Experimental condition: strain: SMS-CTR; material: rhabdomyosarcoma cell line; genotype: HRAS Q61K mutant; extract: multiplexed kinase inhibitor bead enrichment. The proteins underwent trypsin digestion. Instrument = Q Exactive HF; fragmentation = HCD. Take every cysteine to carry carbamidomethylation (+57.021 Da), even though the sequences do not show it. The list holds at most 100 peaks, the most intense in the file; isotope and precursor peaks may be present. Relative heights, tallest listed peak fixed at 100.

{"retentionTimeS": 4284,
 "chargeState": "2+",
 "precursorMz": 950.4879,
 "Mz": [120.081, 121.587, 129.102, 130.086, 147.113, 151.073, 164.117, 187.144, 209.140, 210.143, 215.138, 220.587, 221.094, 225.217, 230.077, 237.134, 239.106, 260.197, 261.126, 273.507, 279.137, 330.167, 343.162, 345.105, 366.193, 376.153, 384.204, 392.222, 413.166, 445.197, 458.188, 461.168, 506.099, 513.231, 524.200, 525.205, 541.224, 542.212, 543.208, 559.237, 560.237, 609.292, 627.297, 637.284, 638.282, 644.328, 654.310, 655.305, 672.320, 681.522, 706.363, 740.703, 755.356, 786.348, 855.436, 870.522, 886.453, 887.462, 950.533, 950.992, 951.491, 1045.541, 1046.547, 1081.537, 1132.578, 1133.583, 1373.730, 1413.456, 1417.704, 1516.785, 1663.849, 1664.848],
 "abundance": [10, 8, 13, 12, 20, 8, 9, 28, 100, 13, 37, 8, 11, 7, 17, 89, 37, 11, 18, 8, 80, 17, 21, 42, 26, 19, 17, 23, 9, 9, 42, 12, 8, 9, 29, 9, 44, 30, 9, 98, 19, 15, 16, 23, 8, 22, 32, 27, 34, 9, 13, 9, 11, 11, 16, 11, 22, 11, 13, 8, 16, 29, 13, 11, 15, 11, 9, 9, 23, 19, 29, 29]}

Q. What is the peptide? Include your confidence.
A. HVFVGDLSPEITTEDIK, probability 0.99

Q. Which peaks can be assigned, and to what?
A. 120.081 [imm F]; 129.102 [y1-H2O]; 130.086 [y1-NH3]; 147.113 [y1]; 209.140 [a2]; 210.143 [a2 isotope]; 237.134 [b2]; 260.197 [y2]; 366.193 [b3-H2O]; 384.204 [b3]; 706.363 [y6]; 855.436 [b8]; 1045.541 [y9]; 1046.547 [y9 isotope]; 1081.537 [b10]; 1132.578 [y10]; 1133.583 [y10 isotope]; 1417.704 [y13]; 1516.785 [y14]; 1663.849 [y15]; 1664.848 [y15 isotope]

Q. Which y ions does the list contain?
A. y1, y2, y6, y9, y10, y13, y14 and y15.

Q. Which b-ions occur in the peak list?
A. b2, b3, b8 and b10.

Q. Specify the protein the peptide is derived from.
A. Cytotoxic granule associated RNA binding protein TIA1 (TIA1, P31483), residues 107 to 123; number of other genes with the same peptide: 1.